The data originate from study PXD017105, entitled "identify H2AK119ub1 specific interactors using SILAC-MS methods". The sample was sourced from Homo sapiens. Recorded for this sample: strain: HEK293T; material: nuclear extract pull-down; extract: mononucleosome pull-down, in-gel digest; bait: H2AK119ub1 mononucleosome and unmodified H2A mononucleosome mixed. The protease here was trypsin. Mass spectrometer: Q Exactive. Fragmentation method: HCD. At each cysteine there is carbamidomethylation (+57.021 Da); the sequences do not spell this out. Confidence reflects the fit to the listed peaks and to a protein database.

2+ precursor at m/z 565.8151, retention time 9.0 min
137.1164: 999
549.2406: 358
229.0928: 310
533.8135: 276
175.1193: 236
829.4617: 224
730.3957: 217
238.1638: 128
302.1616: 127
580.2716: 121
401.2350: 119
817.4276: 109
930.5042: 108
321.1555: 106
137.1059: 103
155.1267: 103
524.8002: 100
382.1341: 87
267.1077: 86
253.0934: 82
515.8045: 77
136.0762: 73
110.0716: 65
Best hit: K[+8.0142]IEHDVVM[+15.9949]K[+8.0142]
Estimated probability: 0.70
Other contenders: something else, 0.30
Precursor neutral mass: 1129.616 Da
Annotation: 110.0716 imm. H; 137.1164 y1-H2O; 155.1267 y1; 238.1638 y2-CH4SO; 302.1616 y2; 382.1341 internal EHD; 533.8135 prec-CH4SO²⁺; 730.3957 b6; 817.4276 y7-CH4SO; 829.4617 b7